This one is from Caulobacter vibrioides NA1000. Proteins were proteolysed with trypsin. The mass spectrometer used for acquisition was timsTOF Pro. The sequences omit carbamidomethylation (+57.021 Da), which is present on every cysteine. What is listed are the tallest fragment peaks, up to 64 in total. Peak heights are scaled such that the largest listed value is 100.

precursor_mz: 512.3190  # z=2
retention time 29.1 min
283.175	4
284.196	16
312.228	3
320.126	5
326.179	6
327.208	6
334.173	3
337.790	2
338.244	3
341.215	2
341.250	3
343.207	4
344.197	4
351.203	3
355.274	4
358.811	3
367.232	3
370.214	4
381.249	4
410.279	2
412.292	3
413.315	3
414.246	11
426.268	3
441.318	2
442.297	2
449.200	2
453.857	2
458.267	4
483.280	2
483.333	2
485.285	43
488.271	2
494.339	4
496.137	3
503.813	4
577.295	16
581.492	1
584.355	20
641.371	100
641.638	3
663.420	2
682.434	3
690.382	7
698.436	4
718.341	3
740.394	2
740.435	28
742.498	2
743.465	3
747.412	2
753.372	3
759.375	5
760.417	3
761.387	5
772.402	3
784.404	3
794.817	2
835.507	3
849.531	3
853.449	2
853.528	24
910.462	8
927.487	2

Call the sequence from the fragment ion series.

The uncharged mass of the precursor at m/z 512.3190 (2+) is 1022.623 Da.

Stepping through the y ions from the C-terminus, beginning from water plus a proton (19.018):
y ion 343.207: +324.189 = unidentified residues
y ion 414.246: +71.039 = A
y ion 485.285: +71.039 = A
y ion 584.355: +99.070 = V
y ion 641.371: +57.016 = G
y ion 740.435: +99.064 = V
y ion 853.528: +113.093 = L/I
Beyond the last y ion, up to the whole peptide (MH+): 170.10 = perhaps A + V, or G + L/I (order unknown)

b ions, from the N-terminus, starting at a proton (1.007):
b ion 284.196: +283.189 = unidentified residues
b ion 849.531: +565.335 = unidentified residues
MH+ - H2O - last b ion: 156.09 = R

Given the precursor mass, the b ion at 849.531 and the y ion at 343.207 break bonds that are 168.10 apart: perhaps A + P (order unknown)

So far the sequence reads <170.10>LVGVAA<168.10>R, with masses in place of the unread parts. L is written for L/I.

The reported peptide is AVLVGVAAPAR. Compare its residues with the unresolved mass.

170.10: AV, 170.106 by calculation
168.10: PA, 168.090 by calculation
Total: 1022.624 Da calculated, 1022.623 Da from the precursor.

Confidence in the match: 0.99
Peaks accounted for:
m/z 343.207: y3
m/z 414.246: y4
m/z 485.285: y5
m/z 584.355: y6
m/z 641.371: y7
m/z 740.435: y8
m/z 853.528: y9
m/z 284.196: b3
m/z 849.531: b10
m/z 326.179: y3-17
m/z 663.420: b8-18
m/z 503.813: p-17(2+)
m/z 312.228: internal VLV